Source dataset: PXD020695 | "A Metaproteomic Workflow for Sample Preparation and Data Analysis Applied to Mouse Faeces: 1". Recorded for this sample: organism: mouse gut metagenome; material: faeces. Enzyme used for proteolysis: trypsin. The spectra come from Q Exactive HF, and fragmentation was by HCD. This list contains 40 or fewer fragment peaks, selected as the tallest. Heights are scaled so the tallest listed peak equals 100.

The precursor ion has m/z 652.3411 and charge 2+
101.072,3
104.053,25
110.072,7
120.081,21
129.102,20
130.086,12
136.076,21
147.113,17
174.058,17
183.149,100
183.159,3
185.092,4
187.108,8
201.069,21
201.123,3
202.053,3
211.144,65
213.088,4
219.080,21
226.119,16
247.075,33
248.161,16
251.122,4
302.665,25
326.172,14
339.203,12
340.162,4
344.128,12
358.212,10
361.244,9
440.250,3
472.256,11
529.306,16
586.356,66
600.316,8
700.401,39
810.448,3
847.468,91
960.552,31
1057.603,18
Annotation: 101.072 [Imm-Q], 104.053 [Imm-M], 120.081 [Imm-F], 129.102 [y1-H2O], 130.086 [y1-NH3], 147.113 [y1], 183.149 [internal PL-CO], 185.092 [internal DP-CO], 211.144 [internal PL], 213.088 [internal DP], 219.080 [a2], 226.119 [internal PQ], 247.075 [b2], 248.161 [y2], 326.172 [internal DPL], 339.203 [internal PQL], 340.162 [internal NPQ], 344.128 [b3], 358.212 [internal PLF], 361.244 [y3], 440.250 [internal PQLT], 472.256 [internal PLFN], 529.306 [y9++], 586.356 [y5], 700.401 [y6], 847.468 [y7], 960.552 [y8], 1057.603 [y9]
Candidates, best first:
  MDPLFNPQLTK | secure, 99%
Modifications: none | Formula: C59H94N14O17S | Calculated monoisotopic mass: 1302.6642 Da | Precursor error: +2.6 ppm | Intensity explained: 85% | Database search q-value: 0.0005 | Stretches of unproven order: M1-D2, P7-Q8